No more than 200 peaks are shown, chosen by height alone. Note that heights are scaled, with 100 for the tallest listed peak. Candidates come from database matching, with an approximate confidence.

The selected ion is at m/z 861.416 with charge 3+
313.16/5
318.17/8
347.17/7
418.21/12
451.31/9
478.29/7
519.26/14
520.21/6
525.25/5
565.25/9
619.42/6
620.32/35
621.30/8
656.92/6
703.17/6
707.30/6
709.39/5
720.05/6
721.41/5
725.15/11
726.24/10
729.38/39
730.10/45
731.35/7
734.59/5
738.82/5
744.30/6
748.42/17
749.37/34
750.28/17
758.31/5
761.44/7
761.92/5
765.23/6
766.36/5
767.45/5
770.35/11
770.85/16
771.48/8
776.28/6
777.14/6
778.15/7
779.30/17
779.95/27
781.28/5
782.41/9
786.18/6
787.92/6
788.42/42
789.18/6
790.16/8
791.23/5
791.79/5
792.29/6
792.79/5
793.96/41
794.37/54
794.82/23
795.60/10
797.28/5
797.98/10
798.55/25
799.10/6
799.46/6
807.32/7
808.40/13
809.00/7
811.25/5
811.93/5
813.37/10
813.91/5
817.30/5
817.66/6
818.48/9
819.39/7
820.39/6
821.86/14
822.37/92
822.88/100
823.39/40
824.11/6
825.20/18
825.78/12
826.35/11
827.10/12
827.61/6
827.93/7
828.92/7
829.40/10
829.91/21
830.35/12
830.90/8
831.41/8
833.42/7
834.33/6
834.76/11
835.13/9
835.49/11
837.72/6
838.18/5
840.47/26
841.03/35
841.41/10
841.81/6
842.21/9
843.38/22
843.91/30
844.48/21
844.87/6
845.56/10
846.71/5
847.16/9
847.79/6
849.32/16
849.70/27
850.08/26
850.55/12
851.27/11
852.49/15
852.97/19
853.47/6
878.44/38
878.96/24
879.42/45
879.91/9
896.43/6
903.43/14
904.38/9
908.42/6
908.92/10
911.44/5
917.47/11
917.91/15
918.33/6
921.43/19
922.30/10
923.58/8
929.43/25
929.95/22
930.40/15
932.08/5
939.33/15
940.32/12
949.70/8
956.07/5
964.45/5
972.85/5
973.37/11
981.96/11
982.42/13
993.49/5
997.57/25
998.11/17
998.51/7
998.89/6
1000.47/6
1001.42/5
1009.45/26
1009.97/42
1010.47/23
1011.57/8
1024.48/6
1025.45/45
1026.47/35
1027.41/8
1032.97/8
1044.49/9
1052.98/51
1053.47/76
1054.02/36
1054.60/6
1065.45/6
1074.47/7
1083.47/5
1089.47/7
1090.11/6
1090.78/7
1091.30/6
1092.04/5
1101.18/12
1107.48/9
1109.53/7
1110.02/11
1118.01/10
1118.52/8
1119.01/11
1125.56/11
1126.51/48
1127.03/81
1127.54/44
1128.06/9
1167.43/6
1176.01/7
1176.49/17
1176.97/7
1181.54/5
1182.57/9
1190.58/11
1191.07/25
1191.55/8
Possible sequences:
  TTQFSC(+57.02)TLGEK(+304.21)FEETTADGR (0.99)
Modified residues: carbamidomethylation on C6 and a TMTpro tag on K11
Molecular formula: C103[13C]7H173N27[15N]2O40S
Calculated monoisotopic mass: 2581.2291 Da
Matched intensity: 28%
Cleavages seen: 16 of 19
Organism: Homo sapiens
Neutral mass: 2581.226 Da
Order not fixed by the main ion series: D18-R20
Fragment ions: 347.17 = y3 +DGR; 418.21 = y4 +A; 519.26 = y5 +T; 620.32 = y6 +T; 749.37 = y7 +E; 878.44 = y8 +E; 1025.45 = y9 +F; 729.38 = y10²⁺ +K(+304.21); 793.96 = y11²⁺ +E; 822.88 = y12²⁺ +G; 879.42 = y13²⁺ +L; 929.43 = y14²⁺ +T; 1009.97 = y15²⁺ +C(+57.02); 1053.47 = y16²⁺ +S; 1127.03 = y17²⁺ +F; 1190.58 = y18²⁺ +Q; 478.29 = b4; 565.25 = b5 +S; 939.33 = b8 +C(+57.02)TL; 1125.56 = b10 +GE; 852.97 = b12²⁺ +K(+304.21)F; 917.47 = b13²⁺ +E; 981.96 = b14²⁺ +E; 1118.52 = b17²⁺ +TTA; 520.21 = y5 iso1; 621.30 = y6 iso1; 750.28 = y7 iso1; 940.32 = b8 iso1; 1026.47 = y9 iso1

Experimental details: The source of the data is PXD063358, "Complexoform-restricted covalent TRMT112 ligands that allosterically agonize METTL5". The sample comes from Homo sapiens. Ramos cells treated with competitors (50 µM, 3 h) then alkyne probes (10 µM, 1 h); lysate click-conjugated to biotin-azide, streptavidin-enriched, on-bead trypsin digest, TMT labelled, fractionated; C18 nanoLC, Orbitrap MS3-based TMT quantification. The sample: strain: Ramos; material: cells; extract: streptavidin enrichment of probe-labelled proteins (protein-directed ABPP); method: TMT multiplex, MS3, Orbitrap; multiplexed conditions: DMSO or competitors FWG-1A, FWG-1B, FWG-2A, FWG-2B (50 µM, 3 h) followed by alkyne probes FWG-3A, FWG-3B, FWG-4A, FWG-4B (10 µM, 1 h); fraction: 06. Proteins were cut into peptides with trypsin. Method used for fragmentation: CID. Expect fragment mass errors of up to 0.5 m/z.